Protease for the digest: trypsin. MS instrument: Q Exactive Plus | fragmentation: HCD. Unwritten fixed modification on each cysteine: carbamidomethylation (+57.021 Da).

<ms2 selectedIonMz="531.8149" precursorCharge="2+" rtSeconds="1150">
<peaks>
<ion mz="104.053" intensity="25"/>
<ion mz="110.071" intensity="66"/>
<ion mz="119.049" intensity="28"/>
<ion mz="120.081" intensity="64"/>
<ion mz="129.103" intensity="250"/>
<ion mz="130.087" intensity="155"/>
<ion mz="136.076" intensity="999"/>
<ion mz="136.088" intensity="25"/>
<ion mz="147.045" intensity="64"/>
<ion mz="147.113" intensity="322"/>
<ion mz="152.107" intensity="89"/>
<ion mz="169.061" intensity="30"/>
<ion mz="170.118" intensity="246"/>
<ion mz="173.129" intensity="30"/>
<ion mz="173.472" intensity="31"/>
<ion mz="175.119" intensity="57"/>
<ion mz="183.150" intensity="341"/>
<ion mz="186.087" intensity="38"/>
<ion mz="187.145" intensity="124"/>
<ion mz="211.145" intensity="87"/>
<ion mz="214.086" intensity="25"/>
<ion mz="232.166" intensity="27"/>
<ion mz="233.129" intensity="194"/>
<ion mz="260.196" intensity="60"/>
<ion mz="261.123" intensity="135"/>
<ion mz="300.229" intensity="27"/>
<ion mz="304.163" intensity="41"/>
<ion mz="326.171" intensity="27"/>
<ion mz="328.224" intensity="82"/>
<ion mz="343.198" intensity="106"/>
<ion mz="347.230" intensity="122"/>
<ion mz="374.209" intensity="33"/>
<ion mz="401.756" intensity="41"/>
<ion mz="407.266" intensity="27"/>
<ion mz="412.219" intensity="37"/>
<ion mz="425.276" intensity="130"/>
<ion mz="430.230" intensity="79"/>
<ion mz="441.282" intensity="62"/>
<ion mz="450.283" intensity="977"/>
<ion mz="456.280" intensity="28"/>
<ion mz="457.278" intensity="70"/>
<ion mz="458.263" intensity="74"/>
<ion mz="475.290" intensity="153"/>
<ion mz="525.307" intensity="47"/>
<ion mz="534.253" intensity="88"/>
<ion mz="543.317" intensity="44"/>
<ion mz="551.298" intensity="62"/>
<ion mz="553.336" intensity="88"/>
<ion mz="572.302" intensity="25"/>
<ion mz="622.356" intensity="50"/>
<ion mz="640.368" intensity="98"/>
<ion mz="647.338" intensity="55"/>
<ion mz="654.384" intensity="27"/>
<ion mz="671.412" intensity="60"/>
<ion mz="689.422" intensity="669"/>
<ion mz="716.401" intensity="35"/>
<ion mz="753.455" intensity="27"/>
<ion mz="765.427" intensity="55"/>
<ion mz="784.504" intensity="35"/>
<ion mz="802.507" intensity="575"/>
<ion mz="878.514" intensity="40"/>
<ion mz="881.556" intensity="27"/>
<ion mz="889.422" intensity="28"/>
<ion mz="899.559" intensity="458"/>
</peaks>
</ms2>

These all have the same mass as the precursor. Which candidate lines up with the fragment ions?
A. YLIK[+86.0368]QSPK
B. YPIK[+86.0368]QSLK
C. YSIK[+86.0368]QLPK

B

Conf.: strong, 90%
Assignments:
147.113 → y1
260.196 → y2
347.230 → y3
475.290 → y4
689.422 → y5
802.507 → y6
401.756 → y6 2+
899.559 → y7
450.283 → y7 2+
261.123 → b2
374.209 → b3
716.401 → b5
129.103 → y1-H2O
130.087 → y1-NH3
457.278 → y4-H2O
458.263 → y4-NH3
671.412 → y5-H2O
881.556 → y7-H2O
441.282 → y7-H2O 2+
233.129 → a2
183.150 → internal PI-CO
211.145 → internal PI
300.229 → internal IK[+86.0368]-CO
328.224 → internal IK[+86.0368]
343.198 → internal K[+86.0368]Q
412.219 → internal K[+86.0368]QS-H2O
425.276 → internal PIK[+86.0368]
430.230 → internal K[+86.0368]QS
456.280 → internal IK[+86.0368]Q
543.317 → internal IK[+86.0368]QS
553.336 → internal PIK[+86.0368]Q
640.368 → internal PIK[+86.0368]QS
753.455 → internal PIK[+86.0368]QSL
136.076 → immonium Y